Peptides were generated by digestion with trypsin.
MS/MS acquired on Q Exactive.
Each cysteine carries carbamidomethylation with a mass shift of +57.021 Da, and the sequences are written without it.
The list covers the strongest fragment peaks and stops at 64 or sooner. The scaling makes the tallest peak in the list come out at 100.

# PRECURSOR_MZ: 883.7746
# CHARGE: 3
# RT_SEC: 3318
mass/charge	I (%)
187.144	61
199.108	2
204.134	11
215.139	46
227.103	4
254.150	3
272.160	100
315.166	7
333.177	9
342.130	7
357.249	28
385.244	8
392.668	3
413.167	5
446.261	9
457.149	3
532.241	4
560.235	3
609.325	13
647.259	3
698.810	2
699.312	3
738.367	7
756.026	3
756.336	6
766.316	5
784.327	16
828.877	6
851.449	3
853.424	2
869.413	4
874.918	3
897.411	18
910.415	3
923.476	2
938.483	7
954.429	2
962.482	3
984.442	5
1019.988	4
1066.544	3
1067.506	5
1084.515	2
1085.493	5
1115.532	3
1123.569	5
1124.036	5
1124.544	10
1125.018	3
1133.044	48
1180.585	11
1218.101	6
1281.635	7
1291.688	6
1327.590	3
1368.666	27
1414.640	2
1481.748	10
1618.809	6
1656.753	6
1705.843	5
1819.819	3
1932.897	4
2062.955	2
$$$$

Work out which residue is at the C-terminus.
Residue: lysine (K).

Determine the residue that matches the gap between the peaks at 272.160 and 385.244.
Observed 113.084, residue mass 113.084, matched to leucine or isoleucine (L/I).

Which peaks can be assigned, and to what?
187.14	a2
199.11	PE-28 internal
204.13	y2
215.14	b2
227.10	PE internal
254.15	b3-18
272.16	b3
315.17	y3-18
333.18	y3
342.13	PED internal
357.25	a4
385.24	b4
413.17	PEDA internal
446.26	y4
560.24	PEDAF internal
609.33	y5
738.37	y6
851.45	y7
853.42	y17(2+)
938.48	y8
962.48	y19(2+)
1019.99	y20(2+)
1066.54	y10
1084.52	y21(2+)
1123.57	y11
1124.04	y22-18(2+)
1124.54	y22-18(2+) isotope
1133.04	y22(2+)
1180.59	y12
1218.10	y24(2+)
1481.75	y15
1618.81	y16
1705.84	y17

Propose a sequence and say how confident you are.
1) TLGIPEDAFSHISTGGGASLEYLEGK | firm

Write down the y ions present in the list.
y2, y3, y4, y5, y6, y7, y8, y10, y11, y12, y15, y16, y17, y19, y20, y21, y22 and y24.

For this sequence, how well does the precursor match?
Error +1.9 ppm vs. calculated m/z 883.7729.